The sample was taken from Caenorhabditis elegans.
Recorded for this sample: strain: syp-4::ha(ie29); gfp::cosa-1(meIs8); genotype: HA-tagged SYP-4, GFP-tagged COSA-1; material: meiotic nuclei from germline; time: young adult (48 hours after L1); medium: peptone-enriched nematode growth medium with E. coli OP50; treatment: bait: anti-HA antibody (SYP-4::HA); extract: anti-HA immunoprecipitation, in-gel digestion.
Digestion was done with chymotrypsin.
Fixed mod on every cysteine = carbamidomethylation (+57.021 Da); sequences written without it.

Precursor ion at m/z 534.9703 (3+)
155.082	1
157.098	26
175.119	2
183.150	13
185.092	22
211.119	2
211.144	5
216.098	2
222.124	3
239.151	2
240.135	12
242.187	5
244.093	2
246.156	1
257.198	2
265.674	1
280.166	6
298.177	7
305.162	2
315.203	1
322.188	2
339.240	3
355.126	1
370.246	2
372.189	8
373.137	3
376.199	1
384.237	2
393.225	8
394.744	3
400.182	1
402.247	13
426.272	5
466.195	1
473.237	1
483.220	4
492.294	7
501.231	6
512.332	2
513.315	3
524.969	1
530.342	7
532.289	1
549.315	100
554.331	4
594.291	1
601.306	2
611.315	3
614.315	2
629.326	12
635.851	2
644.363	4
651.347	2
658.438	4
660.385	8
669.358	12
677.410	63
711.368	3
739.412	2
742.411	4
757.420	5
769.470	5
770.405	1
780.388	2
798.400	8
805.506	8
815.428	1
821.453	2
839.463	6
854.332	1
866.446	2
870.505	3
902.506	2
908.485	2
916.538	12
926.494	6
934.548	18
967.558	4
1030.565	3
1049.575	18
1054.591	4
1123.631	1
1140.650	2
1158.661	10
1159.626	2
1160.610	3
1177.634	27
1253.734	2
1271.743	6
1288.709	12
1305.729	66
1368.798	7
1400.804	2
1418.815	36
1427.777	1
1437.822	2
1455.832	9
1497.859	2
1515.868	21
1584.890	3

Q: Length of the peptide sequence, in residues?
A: Length: 14 residues.

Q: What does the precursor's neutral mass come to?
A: The value is 1601.889 Da, the product of (m/z − 1.00728) and 3.

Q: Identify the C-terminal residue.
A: Residue: phenylalanine (F).

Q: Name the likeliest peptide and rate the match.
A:
- SPIKQDEKKGVARF (confident)

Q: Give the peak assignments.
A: 157.098 a2 | 183.150 PI-CO internal | 185.092 b2 | 211.144 PI internal | 216.098 QD-CO internal | 242.187 IK internal | 244.093 QD internal | 257.198 KK internal | 280.166 b3-H2O | 298.177 b3 | 305.162 y2-NH3 | 322.188 y2 | 339.240 PIK internal | 355.126 QDE-H2O internal | 370.246 IKQ internal | 372.189 KQD internal | 373.137 QDE internal | 376.199 y3-NH3 | 384.237 GVAR internal | 393.225 y3 | 394.744 y7-NH3++ | 426.272 b4 | 492.294 y4 | 501.231 KQDE internal | 532.289 y5-NH3 | 549.315 y5 | 554.331 b5 | 644.363 y11-H2O++ | 651.347 b6-H2O | 660.385 y6-NH3 | 669.358 b6 | 677.410 y6 | 711.368 PIKQDE internal | 770.405 a7 | 780.388 b7-H2O | 798.400 b7 | 805.506 y7 | 908.485 b8-H2O | 916.538 y8-H2O | 926.494 b8 | 934.548 y8 | 1049.575 y9 | 1054.591 b9 | 1159.626 y10-H2O | 1160.610 y10-NH3 | 1177.634 y10 | 1288.709 y11-NH3 | 1305.729 y11 | 1400.804 y12-H2O | 1418.815 y12 | 1437.822 b13 | 1497.859 y13-H2O | 1515.868 y13

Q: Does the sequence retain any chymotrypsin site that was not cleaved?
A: No.